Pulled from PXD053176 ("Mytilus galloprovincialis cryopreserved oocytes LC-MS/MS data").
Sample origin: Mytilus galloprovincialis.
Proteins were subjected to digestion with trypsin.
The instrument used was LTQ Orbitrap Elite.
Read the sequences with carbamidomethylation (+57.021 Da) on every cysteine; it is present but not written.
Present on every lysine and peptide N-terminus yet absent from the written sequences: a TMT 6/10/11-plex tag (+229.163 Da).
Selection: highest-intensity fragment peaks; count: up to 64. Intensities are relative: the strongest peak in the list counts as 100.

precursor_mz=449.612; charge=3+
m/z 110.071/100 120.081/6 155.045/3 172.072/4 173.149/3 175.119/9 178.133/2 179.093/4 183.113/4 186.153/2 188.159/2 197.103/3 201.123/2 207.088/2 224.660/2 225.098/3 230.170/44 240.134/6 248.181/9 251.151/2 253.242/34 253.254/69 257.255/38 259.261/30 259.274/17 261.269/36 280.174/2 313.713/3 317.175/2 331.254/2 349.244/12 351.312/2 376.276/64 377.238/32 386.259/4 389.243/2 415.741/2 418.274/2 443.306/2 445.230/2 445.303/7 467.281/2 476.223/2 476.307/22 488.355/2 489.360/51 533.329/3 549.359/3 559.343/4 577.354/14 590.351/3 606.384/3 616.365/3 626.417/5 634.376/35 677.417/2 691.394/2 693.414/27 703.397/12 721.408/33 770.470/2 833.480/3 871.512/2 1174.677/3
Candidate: FVTGSHIK [0.90]
Formula: C57[13C]8H105N13[15N]2O15
Monoisotopic mass: 1345.8124 Da
Matched intensity: 60%
Bond coverage: 7 of 7
Taxon: Mytilus galloprovincialis
Observed mass: 1345.814 Da
Explained peaks: y1 = 376.28, y2 = 489.36, y3 = 626.42, y3^2 = 313.71, y5 = 770.47, y6 = 871.51, b1 = 377.24, b2 = 476.31, b3 = 577.35, b4 = 634.38, b5 = 721.41, b3-18 = 559.34, b4-18 = 616.37, b5-18 = 703.40, a1 = 349.24, a3 = 549.36, a4 = 606.38, a5 = 693.41, VT-18 internal = 183.11, SH-28 internal = 197.10, VT internal = 201.12, SH-18 internal = 207.09, SH internal = 225.10, HI internal = 251.15, immonium H = 110.07, immonium F = 120.08, cleaved tag = 230.17